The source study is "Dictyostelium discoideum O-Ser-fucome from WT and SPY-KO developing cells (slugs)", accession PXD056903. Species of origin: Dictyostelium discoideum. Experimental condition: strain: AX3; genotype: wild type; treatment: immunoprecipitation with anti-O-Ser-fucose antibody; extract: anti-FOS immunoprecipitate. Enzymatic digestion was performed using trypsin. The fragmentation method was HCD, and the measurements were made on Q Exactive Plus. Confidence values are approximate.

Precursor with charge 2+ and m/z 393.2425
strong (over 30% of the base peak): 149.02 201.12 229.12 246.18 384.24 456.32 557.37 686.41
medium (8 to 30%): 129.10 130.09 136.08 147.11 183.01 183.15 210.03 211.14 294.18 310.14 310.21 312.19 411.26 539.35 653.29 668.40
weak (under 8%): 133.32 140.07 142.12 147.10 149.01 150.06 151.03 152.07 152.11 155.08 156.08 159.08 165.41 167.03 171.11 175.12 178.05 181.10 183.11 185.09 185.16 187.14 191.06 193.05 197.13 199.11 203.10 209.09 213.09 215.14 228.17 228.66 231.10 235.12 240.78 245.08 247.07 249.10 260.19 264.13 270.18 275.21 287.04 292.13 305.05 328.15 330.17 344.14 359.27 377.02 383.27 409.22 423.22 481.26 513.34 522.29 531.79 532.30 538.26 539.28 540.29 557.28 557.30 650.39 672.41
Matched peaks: 129.10 [y1-H2O]; 130.09 [y1-NH3]; 147.11 [y1]; 171.11 [int. TP-CO]; 181.10 [int. TP-H2O]; 183.15 [int. PI-CO]; 199.11 [int. TP]; 201.12 [a2]; 203.10 [int. ET-CO]; 211.14 [int. PI]; 213.09 [int. ET-H2O]; 228.17 [y2-H2O]; 228.66 [y4^2]; 229.12 [b2]; 231.10 [int. ET]; 246.18 [y2]; 270.18 [y5-H2O^2]; 294.18 [int. TPI-H2O]; 310.14 [int. ETP-H2O]; 310.21 [int. PIV]; 312.19 [int. TPI]; 328.15 [int. ETP]; 330.17 [b3]; 359.27 [y3]; 384.24 [precursor-H2O^2]; 411.26 [int. TPIV]; 456.32 [y4]; 522.29 [b5-H2O]; 539.35 [y5-H2O]; 557.37 [y5]; 668.40 [y6-H2O]; 686.41 [y6]
Peptide matches:
1. VETPIVK (confidence 0.99)
Modified residues: none
Molecular formula: C36H64N8O11
Explained intensity: 74%
Neutral mass: 784.470 Da
Order not shown by the fragments: none